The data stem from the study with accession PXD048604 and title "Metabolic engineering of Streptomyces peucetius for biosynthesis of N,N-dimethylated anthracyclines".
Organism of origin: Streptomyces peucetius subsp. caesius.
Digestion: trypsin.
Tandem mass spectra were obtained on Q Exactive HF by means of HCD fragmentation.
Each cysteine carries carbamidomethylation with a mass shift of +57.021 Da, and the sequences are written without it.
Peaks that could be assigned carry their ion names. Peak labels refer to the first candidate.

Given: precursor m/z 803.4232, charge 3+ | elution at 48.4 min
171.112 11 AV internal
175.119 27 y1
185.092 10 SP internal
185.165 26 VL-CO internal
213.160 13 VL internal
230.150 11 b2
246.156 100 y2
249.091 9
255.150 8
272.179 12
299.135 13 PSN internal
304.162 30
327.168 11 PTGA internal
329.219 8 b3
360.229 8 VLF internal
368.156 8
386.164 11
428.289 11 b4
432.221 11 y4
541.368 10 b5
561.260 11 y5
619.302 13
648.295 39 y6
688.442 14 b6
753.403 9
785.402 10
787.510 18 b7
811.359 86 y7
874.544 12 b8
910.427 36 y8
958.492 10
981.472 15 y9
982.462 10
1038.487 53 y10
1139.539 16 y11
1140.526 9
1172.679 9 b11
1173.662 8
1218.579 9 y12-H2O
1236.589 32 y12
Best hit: TKVVLFVSPSNPTGAVYSEADAR (0.99)
Elemental formula: C107H170N28O35
Error: +3.9 ppm
Matched intensity: 81%
Cleavages seen: 18 of 22
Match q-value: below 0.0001
Precursor neutral mass: 2407.248 Da